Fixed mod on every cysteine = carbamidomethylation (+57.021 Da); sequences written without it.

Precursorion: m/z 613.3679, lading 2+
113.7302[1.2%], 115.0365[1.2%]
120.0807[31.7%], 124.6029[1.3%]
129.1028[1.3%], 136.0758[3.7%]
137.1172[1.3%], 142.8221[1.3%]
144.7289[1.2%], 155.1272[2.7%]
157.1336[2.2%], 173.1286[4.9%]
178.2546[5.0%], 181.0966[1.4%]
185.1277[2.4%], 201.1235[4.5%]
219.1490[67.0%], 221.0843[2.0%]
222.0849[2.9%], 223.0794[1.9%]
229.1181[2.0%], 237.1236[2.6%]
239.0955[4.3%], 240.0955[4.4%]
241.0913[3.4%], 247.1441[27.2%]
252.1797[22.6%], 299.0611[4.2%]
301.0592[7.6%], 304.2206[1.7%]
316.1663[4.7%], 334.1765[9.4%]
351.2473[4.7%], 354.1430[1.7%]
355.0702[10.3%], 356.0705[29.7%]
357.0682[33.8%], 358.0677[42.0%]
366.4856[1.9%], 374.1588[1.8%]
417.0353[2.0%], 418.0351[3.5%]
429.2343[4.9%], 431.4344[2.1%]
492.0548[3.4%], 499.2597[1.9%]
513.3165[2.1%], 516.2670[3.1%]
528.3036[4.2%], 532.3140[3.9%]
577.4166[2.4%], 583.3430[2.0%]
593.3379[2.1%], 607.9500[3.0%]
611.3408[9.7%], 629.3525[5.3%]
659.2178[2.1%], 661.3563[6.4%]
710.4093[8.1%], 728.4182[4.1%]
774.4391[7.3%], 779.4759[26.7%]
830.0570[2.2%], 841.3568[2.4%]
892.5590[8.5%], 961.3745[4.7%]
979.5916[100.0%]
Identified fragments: immonium F at 120.0807 | y1-H2O+ at 137.1172 | y1+ at 155.1272 | int SI-CO at 173.1286 | int SI at 201.1235 | a2+ at 219.1490 | int DL at 229.1181 | b2+ at 247.1441 | y2+ at 252.1797 | b3-H2O+ at 316.1663 | b3+ at 334.1765 | y3+ at 351.2473 | int ISDL at 429.2343 | y5+ at 577.4166 | y7+ at 779.4759 | y8+ at 892.5590 | y9+ at 979.5916
Sequences that fit:
1. FVSISDLLVPK(+8), 99%
Mass error: +0.3 ppm
Cleavages seen: 7 of 10
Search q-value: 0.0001
From protein: Rab GDP dissociation inhibitor beta (GDI2, P50395)
Location: 380-390
Precursor neutral mass: 1224.721 Da

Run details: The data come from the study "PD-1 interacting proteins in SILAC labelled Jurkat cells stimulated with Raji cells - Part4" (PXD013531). Biological source: Homo sapiens. The sample: strain: Jurkat T cells with heavy-labelled Raji B cells; material: PD-1-OST affinity-purified complexes from cell lysate; extract: Strep-Tactin affinity purification. The proteins had been digested by trypsin. Measured on Orbitrap Fusion Lumos. Multiply charged fragments may be listed at their singly charged m/z, since the data were charge-deconvoluted.